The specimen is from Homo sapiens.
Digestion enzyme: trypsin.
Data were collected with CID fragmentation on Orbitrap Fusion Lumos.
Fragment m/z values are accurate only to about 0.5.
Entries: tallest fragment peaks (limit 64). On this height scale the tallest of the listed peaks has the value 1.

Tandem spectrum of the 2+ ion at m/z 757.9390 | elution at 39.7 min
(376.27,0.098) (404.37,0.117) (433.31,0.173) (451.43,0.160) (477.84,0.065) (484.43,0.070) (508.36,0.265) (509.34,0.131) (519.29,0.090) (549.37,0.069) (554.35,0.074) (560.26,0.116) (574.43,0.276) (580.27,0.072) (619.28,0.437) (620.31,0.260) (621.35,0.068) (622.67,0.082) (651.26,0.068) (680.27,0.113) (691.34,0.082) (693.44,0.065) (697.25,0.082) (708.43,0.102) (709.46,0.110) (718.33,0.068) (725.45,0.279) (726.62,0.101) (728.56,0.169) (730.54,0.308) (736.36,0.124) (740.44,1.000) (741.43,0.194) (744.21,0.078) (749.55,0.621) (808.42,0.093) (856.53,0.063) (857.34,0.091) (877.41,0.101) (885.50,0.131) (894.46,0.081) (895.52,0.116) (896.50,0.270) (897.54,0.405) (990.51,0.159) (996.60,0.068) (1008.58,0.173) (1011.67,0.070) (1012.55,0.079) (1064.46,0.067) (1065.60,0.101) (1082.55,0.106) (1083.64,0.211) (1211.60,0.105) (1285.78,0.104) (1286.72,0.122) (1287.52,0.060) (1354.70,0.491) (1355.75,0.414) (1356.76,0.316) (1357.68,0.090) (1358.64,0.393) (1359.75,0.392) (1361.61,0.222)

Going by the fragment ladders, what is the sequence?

Converting the precursor at m/z 757.9390 (2+) to neutral mass gives 1513.863 Da.

y ions read from the C-terminal end; the starting point is water plus a proton (19.018):
y1 451.43: +432.41 = K(+304.21)
y2 508.36: +56.93 = G
y4 708.43: +200.07 = tentatively A + E, or L/I + S, or T + V, order unknown
y6 896.50: +188.07 = tentatively G + M, or S + T, order unknown
y7 1011.67: +115.17 = D
y8 1082.55: +70.88 = A
MH+ - last y ion: 432.32 = Q with the terminal +304.21

Reading from the N-terminal end, the b series starts at a proton (1.007):
b1 433.31: +432.30 = Q with the terminal +304.21
b? 619.28: +185.97 = tentatively W, or A + D, or E + G, or S + V, order unknown
b? 894.46: +275.18 = tentatively F + Q, or M(+15.99) + Q, order unknown
Beyond the last b ion, up to the whole peptide (MH+, less water): 602.40 = residues not identified by this step

The complement of y 708.43 lies 87.01 from b 894.46: S
The complement of y 508.36 lies 113.06 from b 894.46: L/I

Reading, N- to C-terminus: [TMTpro]-QAD[gap 188.07]SLGK[TMTpro] (unresolved stretches are given as masses). Leu and Ile weigh the same, so both are written L.

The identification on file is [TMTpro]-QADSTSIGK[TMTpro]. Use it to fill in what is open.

The gap of 188.07 is ST, calculated 188.080.
Peptide mass: 1513.860 Da (calculated).

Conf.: firm, 99%
Annotated peaks:
y1	451.43
y2	508.36
y4	708.43
y6	896.50
y7	1011.67
y8	1082.55
b1	433.31
b3	619.28
b6	894.46
y8-NH3	1065.60
b6-NH3	877.41
b7-NH3	990.51